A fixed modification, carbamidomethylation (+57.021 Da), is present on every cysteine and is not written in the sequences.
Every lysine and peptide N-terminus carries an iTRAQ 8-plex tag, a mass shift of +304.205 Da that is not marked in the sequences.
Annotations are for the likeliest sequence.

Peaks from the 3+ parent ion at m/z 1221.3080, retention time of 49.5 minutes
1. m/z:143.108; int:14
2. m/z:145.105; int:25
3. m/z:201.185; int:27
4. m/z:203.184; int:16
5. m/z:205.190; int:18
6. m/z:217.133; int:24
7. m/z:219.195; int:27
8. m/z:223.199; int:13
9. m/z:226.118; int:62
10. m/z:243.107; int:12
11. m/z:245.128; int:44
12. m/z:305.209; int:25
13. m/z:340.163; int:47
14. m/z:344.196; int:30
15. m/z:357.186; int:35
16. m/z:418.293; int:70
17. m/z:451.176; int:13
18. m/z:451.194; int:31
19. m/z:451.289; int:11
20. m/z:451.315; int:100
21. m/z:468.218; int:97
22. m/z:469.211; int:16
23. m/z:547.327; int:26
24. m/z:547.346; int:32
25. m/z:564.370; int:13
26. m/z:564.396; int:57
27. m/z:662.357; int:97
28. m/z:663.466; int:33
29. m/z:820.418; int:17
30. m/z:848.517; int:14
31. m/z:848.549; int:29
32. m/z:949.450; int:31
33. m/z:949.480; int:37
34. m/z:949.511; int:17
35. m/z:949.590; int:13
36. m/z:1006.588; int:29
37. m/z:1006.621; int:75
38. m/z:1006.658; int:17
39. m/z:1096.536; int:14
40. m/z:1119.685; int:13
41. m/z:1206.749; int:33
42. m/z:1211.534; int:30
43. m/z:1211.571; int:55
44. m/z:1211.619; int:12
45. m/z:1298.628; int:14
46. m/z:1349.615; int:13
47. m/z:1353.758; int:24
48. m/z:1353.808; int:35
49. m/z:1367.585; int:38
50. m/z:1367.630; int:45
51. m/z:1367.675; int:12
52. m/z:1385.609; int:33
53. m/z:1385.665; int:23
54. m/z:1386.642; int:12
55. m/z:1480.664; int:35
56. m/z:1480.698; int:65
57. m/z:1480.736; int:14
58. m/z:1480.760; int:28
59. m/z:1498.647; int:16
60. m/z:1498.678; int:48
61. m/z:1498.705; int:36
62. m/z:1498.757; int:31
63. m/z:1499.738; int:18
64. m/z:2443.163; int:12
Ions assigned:
451.315  y1
564.396  y2
663.466  y3
848.549  y5
949.590  y6
1006.621  y7
1119.685  y8
1206.749  y9
1353.808  y10
418.293  b1
547.346  b2
662.357  b3
949.480  b6
1096.536  b7
1211.571  b8
1298.628  b9
1385.665  b10
1498.705  b11
1367.630  b10-18
1480.698  b11-18
217.133  internal PF-28
226.118  internal PQ
243.107  internal QN
245.128  internal PF
340.163  internal PQN
344.196  internal PFV
468.218  internal PQNQ
305.209  whole tag
Top candidate: LEDGTEFDSSLPQNQPFVFSLGTGQVIK [99%]
Modified residues: only the fixed ones
Elemental formula: C151[13C]14H257N39[15N]2O52
Precursor mass error: -3.1 ppm
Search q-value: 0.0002
Protein: peptidylprolyl isomerase (FKBP2, A0ABI8ANC4)
Protein positions: 166-193
Species: Felis catus
Order taken from the database: G4-E6, P12-V18, G24-Q25

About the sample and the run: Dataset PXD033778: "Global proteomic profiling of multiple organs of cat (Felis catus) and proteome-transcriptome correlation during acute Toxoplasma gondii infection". This one is from Felis catus. The peptides come from proteins digested with trypsin. MS instrument: TripleTOF 5600.